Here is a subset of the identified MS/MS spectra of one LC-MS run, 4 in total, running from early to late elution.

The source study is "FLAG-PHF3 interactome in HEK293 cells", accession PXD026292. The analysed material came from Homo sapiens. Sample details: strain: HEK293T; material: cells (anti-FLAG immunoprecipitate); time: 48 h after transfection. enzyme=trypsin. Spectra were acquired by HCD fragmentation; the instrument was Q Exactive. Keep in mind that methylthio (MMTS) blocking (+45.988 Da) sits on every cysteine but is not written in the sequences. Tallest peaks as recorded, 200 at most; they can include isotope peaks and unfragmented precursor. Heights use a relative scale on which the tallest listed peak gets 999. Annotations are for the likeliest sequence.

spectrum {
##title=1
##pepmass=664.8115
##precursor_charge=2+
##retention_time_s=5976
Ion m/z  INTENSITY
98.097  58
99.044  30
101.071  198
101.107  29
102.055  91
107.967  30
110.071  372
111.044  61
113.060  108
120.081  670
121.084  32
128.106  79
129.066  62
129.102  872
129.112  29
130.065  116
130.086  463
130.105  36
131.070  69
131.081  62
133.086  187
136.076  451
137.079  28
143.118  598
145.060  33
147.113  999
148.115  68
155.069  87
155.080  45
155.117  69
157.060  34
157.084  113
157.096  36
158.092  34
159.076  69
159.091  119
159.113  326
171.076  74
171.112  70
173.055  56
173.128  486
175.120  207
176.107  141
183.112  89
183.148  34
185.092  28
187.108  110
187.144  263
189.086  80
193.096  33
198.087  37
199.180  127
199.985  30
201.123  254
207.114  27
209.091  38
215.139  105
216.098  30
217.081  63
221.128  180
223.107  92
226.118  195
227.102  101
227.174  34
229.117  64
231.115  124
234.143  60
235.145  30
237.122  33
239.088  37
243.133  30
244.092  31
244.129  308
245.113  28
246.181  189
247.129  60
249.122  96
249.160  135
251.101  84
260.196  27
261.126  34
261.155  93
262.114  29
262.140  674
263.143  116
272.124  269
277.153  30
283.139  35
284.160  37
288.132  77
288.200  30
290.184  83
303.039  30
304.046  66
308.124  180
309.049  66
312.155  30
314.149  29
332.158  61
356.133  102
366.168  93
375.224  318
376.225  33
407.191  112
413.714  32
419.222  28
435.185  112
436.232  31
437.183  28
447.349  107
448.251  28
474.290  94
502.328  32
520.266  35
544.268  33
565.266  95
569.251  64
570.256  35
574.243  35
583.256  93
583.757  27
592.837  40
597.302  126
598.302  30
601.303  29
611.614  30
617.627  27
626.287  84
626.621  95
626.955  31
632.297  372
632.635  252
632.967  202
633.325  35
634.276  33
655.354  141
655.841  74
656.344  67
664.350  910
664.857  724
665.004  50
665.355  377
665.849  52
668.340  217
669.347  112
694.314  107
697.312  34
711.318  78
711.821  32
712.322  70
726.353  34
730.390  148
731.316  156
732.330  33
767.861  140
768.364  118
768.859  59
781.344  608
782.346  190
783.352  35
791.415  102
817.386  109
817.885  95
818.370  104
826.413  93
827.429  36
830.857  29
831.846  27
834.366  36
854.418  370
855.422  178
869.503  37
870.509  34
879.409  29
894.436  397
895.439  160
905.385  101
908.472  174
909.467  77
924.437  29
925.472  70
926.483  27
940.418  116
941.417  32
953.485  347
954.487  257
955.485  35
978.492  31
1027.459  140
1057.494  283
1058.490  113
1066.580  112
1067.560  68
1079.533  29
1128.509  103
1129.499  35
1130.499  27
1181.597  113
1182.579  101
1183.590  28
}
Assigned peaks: 173.128 = a2; 201.123 = b2; 175.120 = y1; 1027.459 = y9; 940.418 = y8; 1128.509 = y10; 791.415 = y7; 183.112 = b2-H2O; 284.160 = b3-H2O; 158.092 = y1-NH3; 941.417 = y8 M+1; 502.328 = y4; 288.200 = y2; 129.112 = immonium R
Top candidate: SLTSCSSDITLR, 90%

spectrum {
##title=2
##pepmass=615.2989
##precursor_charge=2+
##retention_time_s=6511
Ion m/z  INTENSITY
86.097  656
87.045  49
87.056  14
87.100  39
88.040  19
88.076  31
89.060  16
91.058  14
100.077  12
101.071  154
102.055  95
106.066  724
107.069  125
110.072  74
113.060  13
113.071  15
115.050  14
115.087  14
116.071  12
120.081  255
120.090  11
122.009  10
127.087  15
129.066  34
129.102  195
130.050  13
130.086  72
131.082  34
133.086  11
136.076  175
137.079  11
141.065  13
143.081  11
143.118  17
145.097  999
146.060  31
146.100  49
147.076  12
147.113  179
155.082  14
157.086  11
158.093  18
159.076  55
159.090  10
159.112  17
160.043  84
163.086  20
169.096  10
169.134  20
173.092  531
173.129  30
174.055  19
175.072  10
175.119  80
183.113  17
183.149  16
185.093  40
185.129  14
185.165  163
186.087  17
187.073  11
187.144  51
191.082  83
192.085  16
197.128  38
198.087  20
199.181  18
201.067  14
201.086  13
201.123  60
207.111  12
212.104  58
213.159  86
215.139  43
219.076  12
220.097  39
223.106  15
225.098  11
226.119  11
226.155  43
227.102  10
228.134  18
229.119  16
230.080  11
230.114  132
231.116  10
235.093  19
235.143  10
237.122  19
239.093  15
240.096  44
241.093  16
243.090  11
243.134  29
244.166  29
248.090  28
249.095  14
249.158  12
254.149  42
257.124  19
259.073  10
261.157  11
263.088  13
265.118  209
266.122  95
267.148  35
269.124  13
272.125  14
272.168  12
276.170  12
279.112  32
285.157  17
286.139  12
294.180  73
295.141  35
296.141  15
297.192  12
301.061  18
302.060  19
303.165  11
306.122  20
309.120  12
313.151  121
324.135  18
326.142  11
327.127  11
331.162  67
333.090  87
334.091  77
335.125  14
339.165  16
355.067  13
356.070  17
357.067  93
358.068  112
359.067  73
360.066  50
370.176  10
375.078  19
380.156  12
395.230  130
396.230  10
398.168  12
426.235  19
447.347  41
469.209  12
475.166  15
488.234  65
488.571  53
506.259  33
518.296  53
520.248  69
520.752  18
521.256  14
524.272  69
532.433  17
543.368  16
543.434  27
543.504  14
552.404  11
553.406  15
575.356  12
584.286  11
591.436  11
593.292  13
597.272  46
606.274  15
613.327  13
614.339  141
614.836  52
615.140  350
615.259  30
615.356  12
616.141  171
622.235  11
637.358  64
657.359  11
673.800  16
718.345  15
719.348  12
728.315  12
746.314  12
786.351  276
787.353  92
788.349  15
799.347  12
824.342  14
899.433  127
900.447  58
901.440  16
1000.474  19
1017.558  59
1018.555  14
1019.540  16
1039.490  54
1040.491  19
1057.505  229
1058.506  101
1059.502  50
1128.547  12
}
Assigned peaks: 145.097 = a2; 86.097 = immonium L/I; 173.092 = b2; 786.351 = y6; 120.081 = immonium F; 1057.505 = y9; 129.102 = y1-H2O; 147.113 = y1; 101.071 = internal-AG-CO; 230.114 = b3; 395.230 = y3; 899.433 = y7; 313.151 = b4-H2O; 1058.506 = y9 M+1; 102.055 = immonium E; 787.353 = y6 M+1; 294.180 = y2; 130.086 = y1-NH3; 520.248 = y9-H2O(2+); 524.272 = y4; 331.162 = b4; 637.358 = y5; 212.104 = b3-H2O; 159.076 = internal-GT; 1039.490 = y9-H2O; 187.144 = internal-TI-CO; 1059.502 = y9 M+2; 146.100 = a2 M+1; 215.139 = internal-TI; 87.100 = immonium L/I M+1; 197.128 = internal-TI-H2O; 129.066 = internal-AG; 131.082 = internal-GT-CO; 506.259 = y4-H2O; 243.134 = internal-LE; 235.093 = internal-IC-CO; 1040.491 = y9-H2O M+1; 426.235 = b5-H2O; 1000.474 = y8; 520.752 = y9-H2O(2+) M+1; 788.349 = y6 M+2; 155.082 = b2-H2O; 521.256 = y9-H2O(2+) M+2; 263.088 = internal-IC; 141.065 = internal-GT-H2O; 1128.547 = y10; 276.170 = y2-H2O; 303.165 = a4; 396.230 = y3 M+1; 231.116 = b3 M+1
Top candidate: TAGTICLETFK, 99%

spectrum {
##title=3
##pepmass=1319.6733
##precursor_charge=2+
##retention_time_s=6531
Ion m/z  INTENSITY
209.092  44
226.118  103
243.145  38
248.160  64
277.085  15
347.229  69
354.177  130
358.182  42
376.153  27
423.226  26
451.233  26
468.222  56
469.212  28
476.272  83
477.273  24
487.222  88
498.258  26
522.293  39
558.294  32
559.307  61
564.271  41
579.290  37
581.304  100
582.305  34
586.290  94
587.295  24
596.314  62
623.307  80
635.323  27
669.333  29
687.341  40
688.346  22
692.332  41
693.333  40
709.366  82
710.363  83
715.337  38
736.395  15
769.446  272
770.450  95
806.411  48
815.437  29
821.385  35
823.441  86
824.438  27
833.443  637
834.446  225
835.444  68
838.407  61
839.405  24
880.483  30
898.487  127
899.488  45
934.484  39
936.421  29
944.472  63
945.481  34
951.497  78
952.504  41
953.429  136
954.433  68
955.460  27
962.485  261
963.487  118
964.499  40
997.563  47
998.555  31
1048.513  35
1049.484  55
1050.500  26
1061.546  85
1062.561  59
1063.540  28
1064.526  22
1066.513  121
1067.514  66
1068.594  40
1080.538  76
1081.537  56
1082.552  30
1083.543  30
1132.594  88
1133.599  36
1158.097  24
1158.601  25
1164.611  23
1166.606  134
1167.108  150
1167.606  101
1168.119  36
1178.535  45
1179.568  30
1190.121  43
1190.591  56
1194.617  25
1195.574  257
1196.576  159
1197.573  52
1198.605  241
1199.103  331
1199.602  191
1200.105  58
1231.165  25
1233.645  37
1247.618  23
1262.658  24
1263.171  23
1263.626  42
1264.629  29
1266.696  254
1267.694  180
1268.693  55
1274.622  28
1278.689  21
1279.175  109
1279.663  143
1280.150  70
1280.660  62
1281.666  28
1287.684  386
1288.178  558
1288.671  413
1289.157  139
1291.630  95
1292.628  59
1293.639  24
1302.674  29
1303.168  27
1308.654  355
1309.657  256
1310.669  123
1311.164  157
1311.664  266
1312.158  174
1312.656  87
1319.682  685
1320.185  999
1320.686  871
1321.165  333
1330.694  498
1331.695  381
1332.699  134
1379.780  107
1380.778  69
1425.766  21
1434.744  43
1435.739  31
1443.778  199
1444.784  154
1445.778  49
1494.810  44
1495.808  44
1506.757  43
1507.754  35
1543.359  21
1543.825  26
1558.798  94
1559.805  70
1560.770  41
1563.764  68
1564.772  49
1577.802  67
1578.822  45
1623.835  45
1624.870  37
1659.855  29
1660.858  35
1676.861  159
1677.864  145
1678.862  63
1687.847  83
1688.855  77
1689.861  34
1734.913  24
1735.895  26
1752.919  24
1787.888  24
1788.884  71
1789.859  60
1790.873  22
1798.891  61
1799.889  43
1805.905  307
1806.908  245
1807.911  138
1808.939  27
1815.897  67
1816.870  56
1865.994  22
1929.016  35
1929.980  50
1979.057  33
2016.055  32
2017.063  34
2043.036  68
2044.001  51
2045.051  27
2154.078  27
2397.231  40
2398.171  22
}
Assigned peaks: 1320.185 = parent(2+) M+1; 1320.686 = parent(2+) M+2; 1319.682 = parent(2+); 833.443 = y7; 1330.694 = y12; 1331.695 = y12 M+1; 1308.654 = b11; 1199.103 = y21(2+) M+1; 1805.905 = b16; 769.446 = y7-CH4SO; 962.485 = y8; 1195.574 = b10; 1309.657 = b11 M+1; 1266.696 = y12-CH4SO; 1806.908 = b16 M+1; 1198.605 = y21(2+); 834.446 = y7 M+1; 1443.778 = y13; 1199.602 = y21(2+) M+2; 1267.694 = y12-CH4SO M+1; 1196.576 = b10 M+1; 1676.861 = b15; 1444.784 = y13 M+1; 1167.108 = y21-CH4SO(2+) M+1; 1677.864 = b15 M+1; 1807.911 = b16 M+2; 1166.606 = y21-CH4SO(2+); 1332.699 = y12 M+2; 354.177 = internal-PQQ; 898.487 = y8-CH4SO; 1310.669 = b11 M+2; 963.487 = y8 M+1; 1379.780 = y13-CH4SO; 226.118 = b2-NH3; 1167.606 = y21-CH4SO(2+) M+2; 581.304 = internal-PQQNL; 770.450 = y7-CH4SO M+1; 1291.630 = b11-NH3; 586.290 = internal-PLM[Oxidation]EV; 1558.798 = y14; 1132.594 = y10; 487.222 = internal-EPLM[Oxidation]; 823.441 = b7; 1061.546 = y9; 1687.847 = y15; 710.363 = b6; 476.272 = y4; 709.366 = internal-PQQNLQ; 623.307 = y5; 951.497 = b8; 1688.855 = y15 M+1; 1080.538 = b9; 1788.884 = b16-NH3; 1559.805 = y14 M+1; 1380.778 = y13-CH4SO M+1; 347.229 = y3; 835.444 = y7 M+2; 2043.036 = y18; 1577.802 = b14; 1815.897 = y16; 248.160 = y2; 1678.862 = b15 M+2; 944.472 = y8-H2O; 596.314 = b5; 1280.660 = a11; 559.307 = y5-CH4SO; 1798.891 = y16-NH3; 1292.628 = b11-NH3 M+1; 1200.105 = y21(2+) M+3; 1081.537 = b9 M+1; 468.222 = internal-PQQN; 1268.693 = y12-CH4SO M+2; 1197.573 = b10 M+2; 1445.778 = y13 M+2; 806.411 = b7-NH3; 997.563 = y9-CH4SO; 1178.535 = b10-NH3; 899.488 = y8-CH4SO M+1; 1495.808 = y14-CH4SO M+1; 1494.810 = y14-CH4SO; 1506.757 = b13; 1799.889 = y16-NH3 M+1; 358.182 = internal-PLM[Oxidation]; 952.504 = b8 M+1; 1560.770 = b14-NH3; 1068.594 = y10-CH4SO; 687.341 = internal-PLM[Oxidation]EVT; 964.499 = y8 M+2; 243.145 = b2; 579.290 = b5-NH3; 1233.645 = y11; 1133.599 = y10 M+1; 1507.754 = b13 M+1; 1689.861 = y15 M+2; 2017.063 = b18 M+1; 582.305 = internal-PQQNL M+1; 945.481 = y8-H2O M+1; 2016.055 = b18; 815.437 = y7-H2O; 1281.666 = a11 M+1; 2154.078 = y19-NH3; 824.438 = b7 M+1; 376.153 = internal-M[Oxidation]EV; 451.233 = b4-NH3; 498.258 = internal-PTAVE; 587.295 = internal-PLM[Oxidation]EV M+1; 1262.658 = y22(2+); 477.273 = y4 M+1; 1293.639 = b11-NH3 M+2; 1787.888 = b16-H2O; 688.346 = internal-PLM[Oxidation]EVT M+1; 1425.766 = y13-H2O; 736.395 = y6; 277.085 = internal-M[Oxidation]E
Top candidate: NKPQQNLQEDLPTAVEPLM[Oxidation]EVTK, 99%

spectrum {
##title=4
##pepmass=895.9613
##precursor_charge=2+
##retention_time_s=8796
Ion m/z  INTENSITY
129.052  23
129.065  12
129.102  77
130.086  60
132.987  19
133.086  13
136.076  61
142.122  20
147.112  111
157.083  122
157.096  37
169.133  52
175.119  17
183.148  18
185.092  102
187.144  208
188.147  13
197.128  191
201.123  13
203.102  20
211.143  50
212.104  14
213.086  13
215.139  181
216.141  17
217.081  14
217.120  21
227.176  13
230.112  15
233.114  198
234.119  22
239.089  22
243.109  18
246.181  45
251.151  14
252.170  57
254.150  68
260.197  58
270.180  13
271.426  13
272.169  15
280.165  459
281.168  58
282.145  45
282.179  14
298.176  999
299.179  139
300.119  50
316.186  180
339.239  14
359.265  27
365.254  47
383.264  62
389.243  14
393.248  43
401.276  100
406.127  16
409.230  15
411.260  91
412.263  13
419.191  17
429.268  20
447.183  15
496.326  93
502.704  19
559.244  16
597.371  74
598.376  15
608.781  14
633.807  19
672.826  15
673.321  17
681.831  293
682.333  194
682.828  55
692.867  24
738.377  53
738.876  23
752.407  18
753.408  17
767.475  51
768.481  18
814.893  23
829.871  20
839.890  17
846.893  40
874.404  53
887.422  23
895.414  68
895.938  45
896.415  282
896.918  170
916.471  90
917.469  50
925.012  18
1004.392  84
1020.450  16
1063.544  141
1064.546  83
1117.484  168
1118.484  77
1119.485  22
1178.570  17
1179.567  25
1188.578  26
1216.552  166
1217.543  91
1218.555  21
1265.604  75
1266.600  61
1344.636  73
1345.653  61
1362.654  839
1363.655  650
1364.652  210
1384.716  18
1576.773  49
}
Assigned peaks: 298.176 = b3-H2O; 1362.654 = y12; 1363.655 = y12 M+1; 681.831 = y12(2+); 1364.652 = y12 M+2; 187.144 = a2; 682.333 = y12(2+) M+1; 197.128 = b2-H2O; 215.139 = b2; 316.186 = b3; 1063.544 = y9; 299.179 = b3-H2O M+1; 147.112 = y1; 185.092 = internal-PS; 401.276 = a4; 496.326 = y4; 411.260 = b4-H2O; 916.471 = y8; 1064.546 = y9 M+1; 129.102 = y1-H2O; 1265.604 = y11; 597.371 = y5; 1344.636 = y12-H2O; 1266.600 = y11 M+1; 130.086 = y1-NH3; 682.828 = y12(2+) M+2; 738.377 = y13(2+); 767.475 = y7; 300.119 = internal-PSD; 211.143 = internal-LP; 917.469 = y8 M+1; 1576.773 = y14; 246.181 = y2; 157.096 = internal-PS-CO; 359.265 = y3; 1179.567 = y10 M+1; 738.876 = y13(2+) M+1; 203.102 = internal-TT; 429.268 = b4; 183.148 = internal-LP-CO; 768.481 = y7 M+1; 216.141 = b2 M+1; 1178.570 = y10; 673.321 = y12-NH3(2+); 672.826 = y12-H2O(2+); 598.376 = y5 M+1; 251.151 = internal-HL; 188.147 = a2 M+1; 412.263 = b4-H2O M+1
Top candidate: LTTLPSDFCGLTHLVK, 99%